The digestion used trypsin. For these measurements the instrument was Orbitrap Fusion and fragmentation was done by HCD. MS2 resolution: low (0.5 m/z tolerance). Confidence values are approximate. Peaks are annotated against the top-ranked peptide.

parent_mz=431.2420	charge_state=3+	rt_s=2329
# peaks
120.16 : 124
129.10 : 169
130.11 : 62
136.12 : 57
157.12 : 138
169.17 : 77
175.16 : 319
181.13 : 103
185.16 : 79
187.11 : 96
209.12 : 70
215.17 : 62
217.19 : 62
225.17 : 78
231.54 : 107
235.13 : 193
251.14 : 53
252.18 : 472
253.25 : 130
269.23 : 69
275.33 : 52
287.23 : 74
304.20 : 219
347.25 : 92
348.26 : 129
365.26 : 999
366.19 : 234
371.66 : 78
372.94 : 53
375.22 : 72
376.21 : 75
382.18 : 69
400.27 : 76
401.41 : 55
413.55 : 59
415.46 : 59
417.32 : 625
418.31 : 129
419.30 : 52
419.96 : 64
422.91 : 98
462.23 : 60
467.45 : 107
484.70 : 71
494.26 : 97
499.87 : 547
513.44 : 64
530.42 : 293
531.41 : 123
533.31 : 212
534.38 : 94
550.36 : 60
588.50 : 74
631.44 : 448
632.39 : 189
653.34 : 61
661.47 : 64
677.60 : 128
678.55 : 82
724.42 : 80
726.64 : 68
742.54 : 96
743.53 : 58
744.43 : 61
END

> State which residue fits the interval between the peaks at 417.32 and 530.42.
The step is 113.10; leucine or isoleucine (L/I) has residue mass 113.08 and matches it.

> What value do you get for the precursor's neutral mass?
1290.704 Da, which is the difference m/z − 1.00728 multiplied by 3.

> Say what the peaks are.
157.12  y1-H2O
175.16  y1
235.13  b2-NH3
252.18  b2
287.23  y2-NH3
304.20  y2
347.25  b3-H2O
348.26  b3-NH3
365.26  b3
366.19  b3 13C
400.27  y3-NH3
417.32  y3
418.31  y3 13C
462.23  b4
530.42  y4
531.41  y4 13C
533.31  b5
534.38  b5 13C
631.44  y5
632.39  y5 13C
661.47  b6
744.43  b7-H2O

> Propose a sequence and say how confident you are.
- NHIPAQTLIER	99%

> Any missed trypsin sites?
Missed cleavages: none.

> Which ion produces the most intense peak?
m/z 365.26 = b3; the first 3 residues (NHI), charge 1+.

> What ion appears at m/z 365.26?
The peak at m/z 365.26 is b3: the first 3 residues (NHI), charge 1+.

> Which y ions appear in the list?
y1, y2, y3, y4 and y5.